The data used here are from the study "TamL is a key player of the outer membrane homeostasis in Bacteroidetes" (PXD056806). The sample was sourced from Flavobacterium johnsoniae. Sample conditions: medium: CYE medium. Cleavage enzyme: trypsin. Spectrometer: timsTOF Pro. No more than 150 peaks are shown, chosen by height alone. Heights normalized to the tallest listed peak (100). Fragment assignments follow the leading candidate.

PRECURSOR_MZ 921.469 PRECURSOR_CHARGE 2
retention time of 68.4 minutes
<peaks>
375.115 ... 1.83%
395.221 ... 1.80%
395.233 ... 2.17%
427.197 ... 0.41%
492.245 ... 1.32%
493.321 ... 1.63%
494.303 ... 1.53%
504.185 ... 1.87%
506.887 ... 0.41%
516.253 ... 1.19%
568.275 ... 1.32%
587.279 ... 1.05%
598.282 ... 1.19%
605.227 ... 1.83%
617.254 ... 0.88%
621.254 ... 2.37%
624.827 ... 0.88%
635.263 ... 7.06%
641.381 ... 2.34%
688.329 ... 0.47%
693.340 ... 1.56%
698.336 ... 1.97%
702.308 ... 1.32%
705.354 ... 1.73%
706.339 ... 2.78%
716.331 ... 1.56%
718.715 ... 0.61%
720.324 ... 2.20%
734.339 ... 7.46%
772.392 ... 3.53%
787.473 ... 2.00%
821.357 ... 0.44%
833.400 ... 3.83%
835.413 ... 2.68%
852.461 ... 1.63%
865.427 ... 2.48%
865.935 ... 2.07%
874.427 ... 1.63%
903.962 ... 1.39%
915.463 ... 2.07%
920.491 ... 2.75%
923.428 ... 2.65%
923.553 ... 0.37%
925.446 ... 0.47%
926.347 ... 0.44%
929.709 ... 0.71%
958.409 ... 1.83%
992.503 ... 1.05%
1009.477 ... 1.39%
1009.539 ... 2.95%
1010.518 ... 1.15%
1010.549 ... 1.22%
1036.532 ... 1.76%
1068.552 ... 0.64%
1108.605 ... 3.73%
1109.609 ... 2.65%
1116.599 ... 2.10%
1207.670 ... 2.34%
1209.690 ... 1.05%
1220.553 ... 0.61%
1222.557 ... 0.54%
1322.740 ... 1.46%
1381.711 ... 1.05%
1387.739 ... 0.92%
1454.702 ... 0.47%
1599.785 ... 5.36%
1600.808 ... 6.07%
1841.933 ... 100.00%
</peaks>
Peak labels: 395.233: y3; 494.303: y4; 1009.539: y9; 1108.605: y10; 1207.670: y11; 1599.785: y15; 635.263: b6; 734.339: b7; 833.400: b8; 1220.553: b12; 992.503: y9-NH3; 617.254: b6-H2O; 716.331: b7-H2O; 706.339: a7; 1841.933: precursor; 1010.549: y9 M+1; 1109.609: y10 M+1
Candidate sequences:
1. IEGYGDVVSANDKVTFK - 0.90
PTMs: none
Chemical formula: C82H128N20O28
Backbone bonds with an ion: 7 of 16
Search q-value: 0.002
From protein: Lipoprotein (SAMN05444388_105166, A0A1M5NY67)
Protein's organism: Flavobacterium johnsoniae
Measured neutral mass: 1840.923 Da
Cleavage: one end was not made by the enzyme
Stretches of unproven order: I1-E2, G3-D6, S9-D12, T15-K17